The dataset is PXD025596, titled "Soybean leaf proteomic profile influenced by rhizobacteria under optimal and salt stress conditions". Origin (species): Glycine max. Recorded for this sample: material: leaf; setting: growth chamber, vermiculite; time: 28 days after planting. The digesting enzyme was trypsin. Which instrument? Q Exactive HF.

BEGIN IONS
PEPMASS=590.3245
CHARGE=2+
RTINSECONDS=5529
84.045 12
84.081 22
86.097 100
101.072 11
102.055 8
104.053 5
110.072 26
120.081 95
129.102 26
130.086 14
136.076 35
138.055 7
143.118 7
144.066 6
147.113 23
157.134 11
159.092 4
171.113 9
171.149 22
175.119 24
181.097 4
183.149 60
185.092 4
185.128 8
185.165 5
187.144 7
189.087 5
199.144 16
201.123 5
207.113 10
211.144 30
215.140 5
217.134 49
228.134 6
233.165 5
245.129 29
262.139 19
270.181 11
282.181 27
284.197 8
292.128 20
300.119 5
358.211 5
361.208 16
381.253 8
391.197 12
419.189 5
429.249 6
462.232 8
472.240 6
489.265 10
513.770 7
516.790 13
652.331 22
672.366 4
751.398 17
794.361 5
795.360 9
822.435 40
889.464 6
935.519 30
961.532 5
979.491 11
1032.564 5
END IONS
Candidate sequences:
- FPLAVYQVDK (99%)
Chemical formula: C57H86N12O15 | Error: +0.8 ppm | Share of listed intensity explained: 77% | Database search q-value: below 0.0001 | Neutral mass: 1178.634 Da
Explained peaks:
147.113: y1 +K
262.139: y2 +D
361.208: y3 +V
489.265: y4 +Q
652.331: y5 +Y
751.398: y6 +V
822.435: y7 +A
935.519: y8 +L
1032.564: y9 +P
516.790: y9^2+
245.129: b2 +FP
358.211: b3 +L
429.249: b4 +A
129.102: y1-18
130.086: y1-17
472.240: y4-17
217.134: a2
143.118: internal AV-28
157.134: internal LA-28
171.113: internal AV
183.149: internal PL-28
185.128: internal LA
211.144: internal PL
228.134: internal QV
282.181: internal PLA
284.197: internal LAV
292.128: internal YQ
391.197: internal VYQ
462.232: internal AVYQ
672.366: internal PLAVYQ
84.045: imm(Q-17)
84.081: imm(K-17)
86.097: imm(L/I)
101.072: imm(Q)
120.081: imm(F)
136.076: imm(Y)